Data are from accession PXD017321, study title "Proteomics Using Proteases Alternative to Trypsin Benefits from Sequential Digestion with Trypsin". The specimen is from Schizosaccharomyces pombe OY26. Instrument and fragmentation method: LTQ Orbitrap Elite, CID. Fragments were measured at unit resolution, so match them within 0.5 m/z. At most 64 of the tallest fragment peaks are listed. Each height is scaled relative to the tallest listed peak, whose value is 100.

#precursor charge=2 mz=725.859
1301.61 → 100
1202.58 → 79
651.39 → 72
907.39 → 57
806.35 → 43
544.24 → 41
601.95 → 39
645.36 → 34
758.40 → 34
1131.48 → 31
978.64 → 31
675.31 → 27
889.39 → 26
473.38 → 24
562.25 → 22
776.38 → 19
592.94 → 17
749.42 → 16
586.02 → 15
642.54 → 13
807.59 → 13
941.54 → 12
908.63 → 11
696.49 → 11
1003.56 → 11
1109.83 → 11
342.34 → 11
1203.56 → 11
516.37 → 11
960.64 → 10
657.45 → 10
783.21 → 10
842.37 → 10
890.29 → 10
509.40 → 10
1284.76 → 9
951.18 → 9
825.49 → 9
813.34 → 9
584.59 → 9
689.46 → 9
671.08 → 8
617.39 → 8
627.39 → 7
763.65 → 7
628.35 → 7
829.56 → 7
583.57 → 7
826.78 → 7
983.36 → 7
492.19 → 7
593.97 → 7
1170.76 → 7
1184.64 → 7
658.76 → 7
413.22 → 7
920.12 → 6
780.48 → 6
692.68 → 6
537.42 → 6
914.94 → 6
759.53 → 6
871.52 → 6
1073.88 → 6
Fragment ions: b5 (544.24), y6 (562.25), a6 (617.39), b6-H2O (627.39), b6 (645.36), y7 (675.31), b7-H2O (758.40), b7-H2O M+1 (759.53), b7 (776.38), y8 (806.35), b8-H2O (871.52), b8 (889.39), b8 M+1 (890.29), y9 (907.39), y10 (978.64), b9 (1003.56), b11 (1131.48), b12-H2O (1184.64), b12 (1202.58), b12 M+1 (1203.56), b13 (1301.61)
Matches: {"DILMATMLNGAAVM": "almost certain"}
Explained intensity: 55%
Cleavages seen: 9 of 13
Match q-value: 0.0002
From protein: Eukaryotic translation initiation factor 2 subunit gamma (tif213, Q09130)